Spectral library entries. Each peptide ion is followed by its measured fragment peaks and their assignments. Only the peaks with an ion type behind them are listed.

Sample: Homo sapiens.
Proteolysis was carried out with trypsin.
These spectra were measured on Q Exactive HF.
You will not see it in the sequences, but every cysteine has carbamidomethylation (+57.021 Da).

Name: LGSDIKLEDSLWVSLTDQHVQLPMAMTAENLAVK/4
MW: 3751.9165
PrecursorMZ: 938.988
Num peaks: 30
129.10 164 y1-H2O+
130.09 44 y1-NH3+
147.11 96 y1+
159.09 999 imm W
201.11 105 int. PM-CO
229.10 72 int. PM
246.18 68 y2+
300.14 87 int. PMA
317.22 52 y3+
365.19 77 int. QHV
373.18 85 b4+
486.25 51 b5+
638.33 95 y12++
673.38 168 y6+
679.34 103 b12++
686.37 55 y13-NH3++
744.42 207 y7+
845.47 230 y8+
976.50 210 y9+
1047.54 237 y10+
1049.02 74 y19++
1058.52 90 b10+
1149.08 91 y21++
1153.60 68 b11-H2O+
1171.62 316 b11+
1183.10 79 b21++
1239.63 100 b22++
1240.14 204 b22++ isotope
1275.64 392 y12+
1357.72 63 b12+
Conf.: 99%

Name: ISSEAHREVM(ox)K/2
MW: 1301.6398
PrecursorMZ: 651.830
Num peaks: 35
110.07 47 imm H
129.10 444 y1-H2O+
130.09 53 y1-NH3+
147.11 141 y1+
173.13 135 a2+
201.12 46 b2+
230.15 110 y2-CH4SO+
270.14 88 b3-H2O+
294.15 125 y2+
375.15 24 int. SSEA
408.22 34 y6++
411.74 29 y7-CH4SO++
443.73 34 y7++
455.72 42 b8++
505.26 88 b9++
519.77 173 y9-CH4SO++
551.77 180 y9++
563.29 273 y10-CH4SO++
578.78 114 b10++
586.28 52 y10-H2O++
595.28 309 y10++
619.83 999 parent-CH4SO++
642.82 184 parent-H2O++
678.37 54 y5+
751.43 102 y6-CH4SO+
815.42 54 y6+
822.46 108 y7-CH4SO+
886.46 52 y7+
910.44 43 b8+
981.51 85 a9+
1009.51 106 b9+
1038.54 91 y9-CH4SO+
1102.54 44 y9+
1125.56 56 y10-CH4SO+
1189.56 53 y10+
Conf.: 99%

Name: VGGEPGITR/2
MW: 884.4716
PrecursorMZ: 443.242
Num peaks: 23
102.06 28 imm E
115.05 68 int. GG
129.10 274 a2+
143.12 16 int. GI-CO
155.08 59 int. PG
157.10 219 b2+
157.11 15 y1-H2O+
171.11 20 int. GI
175.12 187 y1+
187.07 86 int. GE
214.12 201 b3+
227.10 17 int. EP
244.09 143 int. GGE
268.16 25 int. PGI
272.17 207 y5++
276.17 37 y2+
315.17 99 a4+
343.16 25 b4+
446.27 112 y4+
526.30 73 y5-NH3+
543.32 999 y5+
729.39 207 y7+
786.41 546 y8+
Conf.: 99%

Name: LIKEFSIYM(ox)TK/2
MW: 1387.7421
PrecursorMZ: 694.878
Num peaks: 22
120.08 124 imm F
129.10 999 y1-H2O+
130.09 44 y1-NH3+
136.08 46 imm Y
147.11 99 y1+
199.18 484 a2+
227.18 160 b2+
248.16 97 y2+
331.20 45 y3-CH4SO+
395.20 104 y3+
484.31 111 b4+
494.26 107 y4-CH4SO+
549.80 162 y9-CH4SO++
558.26 124 y4+
573.28 38 y9-NH3++
581.79 277 y9++
758.37 122 y6+
841.44 145 y7-CH4SO+
905.44 245 y7+
970.49 214 y8-CH4SO+
1034.49 241 y8+
1098.58 193 y9-CH4SO+
Conf.: 99%

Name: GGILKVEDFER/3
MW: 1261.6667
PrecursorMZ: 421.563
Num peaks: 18
102.06 62 imm E
115.05 73 b2+
120.08 296 imm F
143.12 353 int. GI-CO
171.11 98 int. GI
175.12 408 y1+
228.14 76 b3+
242.19 200 int. LK
304.16 121 y2+
341.26 89 int. LKV
451.23 361 y3+
461.73 295 y7++
518.27 228 y8++
566.25 304 y4+
677.29 86 y5-H2O+
695.30 563 y5+
794.37 999 y6+
922.46 198 y7+
Conf.: 99%